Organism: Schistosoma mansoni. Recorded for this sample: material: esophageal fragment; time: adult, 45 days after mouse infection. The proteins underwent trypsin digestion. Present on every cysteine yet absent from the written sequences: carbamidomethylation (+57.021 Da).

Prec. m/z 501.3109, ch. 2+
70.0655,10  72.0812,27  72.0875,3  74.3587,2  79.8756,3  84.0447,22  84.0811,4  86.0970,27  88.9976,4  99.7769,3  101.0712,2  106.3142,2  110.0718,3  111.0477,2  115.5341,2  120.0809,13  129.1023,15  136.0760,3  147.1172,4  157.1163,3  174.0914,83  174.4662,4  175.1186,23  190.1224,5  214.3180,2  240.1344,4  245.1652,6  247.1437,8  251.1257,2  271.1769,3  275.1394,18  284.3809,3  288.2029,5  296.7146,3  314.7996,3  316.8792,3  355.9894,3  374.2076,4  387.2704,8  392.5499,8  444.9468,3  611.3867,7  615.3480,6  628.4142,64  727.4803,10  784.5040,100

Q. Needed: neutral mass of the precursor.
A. 1000.607 Da, obtained as 2 × (m/z − 1.00728).

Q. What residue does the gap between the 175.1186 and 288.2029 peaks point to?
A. Here the gap is 113.0843, a match for leucine or isoleucine (L/I) with its residue mass of 113.0841.

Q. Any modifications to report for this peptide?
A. Yes, the peptide has oxidation on M3.

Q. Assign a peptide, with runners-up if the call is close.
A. LIM(ox)LQVLR
Chance of being right: 0.95
Other candidates: none

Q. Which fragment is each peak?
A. imm(V) at 72.08; imm(Q-NH3) at 84.04; imm(L/I) at 86.10; imm(Q) at 101.07; y1 at 175.12; y2-NH3 at 271.18; y2 at 288.20; b3 at 374.21; y3 at 387.27; y5-NH3 at 611.39; b5 at 615.35; y5 at 628.41